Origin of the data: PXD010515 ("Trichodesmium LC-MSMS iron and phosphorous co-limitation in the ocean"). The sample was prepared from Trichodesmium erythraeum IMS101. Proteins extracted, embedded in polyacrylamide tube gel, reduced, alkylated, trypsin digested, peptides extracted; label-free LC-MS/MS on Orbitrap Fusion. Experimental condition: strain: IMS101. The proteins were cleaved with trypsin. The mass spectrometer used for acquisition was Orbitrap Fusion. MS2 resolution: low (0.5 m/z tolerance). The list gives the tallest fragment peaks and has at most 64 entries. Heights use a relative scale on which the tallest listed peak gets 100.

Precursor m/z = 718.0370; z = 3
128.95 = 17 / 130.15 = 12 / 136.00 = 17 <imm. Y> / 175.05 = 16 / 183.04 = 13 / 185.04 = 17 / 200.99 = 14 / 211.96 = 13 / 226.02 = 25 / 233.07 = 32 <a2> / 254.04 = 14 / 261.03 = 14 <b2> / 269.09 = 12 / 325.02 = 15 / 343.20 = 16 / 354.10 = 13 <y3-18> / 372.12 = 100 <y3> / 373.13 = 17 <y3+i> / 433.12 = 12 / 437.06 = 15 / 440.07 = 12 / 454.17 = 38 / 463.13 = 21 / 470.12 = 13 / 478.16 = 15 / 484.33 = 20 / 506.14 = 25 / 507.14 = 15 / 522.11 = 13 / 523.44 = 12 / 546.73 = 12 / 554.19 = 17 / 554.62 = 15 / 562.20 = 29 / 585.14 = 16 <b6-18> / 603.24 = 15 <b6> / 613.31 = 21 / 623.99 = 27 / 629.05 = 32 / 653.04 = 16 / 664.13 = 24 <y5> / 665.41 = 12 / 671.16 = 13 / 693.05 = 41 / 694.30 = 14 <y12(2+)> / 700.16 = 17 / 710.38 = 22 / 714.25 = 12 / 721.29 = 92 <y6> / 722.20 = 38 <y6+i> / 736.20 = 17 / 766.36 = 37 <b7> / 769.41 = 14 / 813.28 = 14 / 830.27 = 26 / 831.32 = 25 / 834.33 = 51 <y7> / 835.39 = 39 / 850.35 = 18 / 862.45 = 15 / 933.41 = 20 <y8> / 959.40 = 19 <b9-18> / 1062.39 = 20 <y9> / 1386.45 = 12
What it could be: {"IFPSSAYPNLEVIGYEPQK": "99%"}
Mods: none; Molecular formula: C101H150N22O30; Calculated mass: 2151.0888 Da; Precursor error: +0.2 ppm; Backbone bonds with an ion: 9 of 18; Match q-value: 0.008; Neutral mass: 2151.089 Da; Residues the ladder does not order: I1-F2, P3-A6, P8-L10, Y15-E16, P17-K19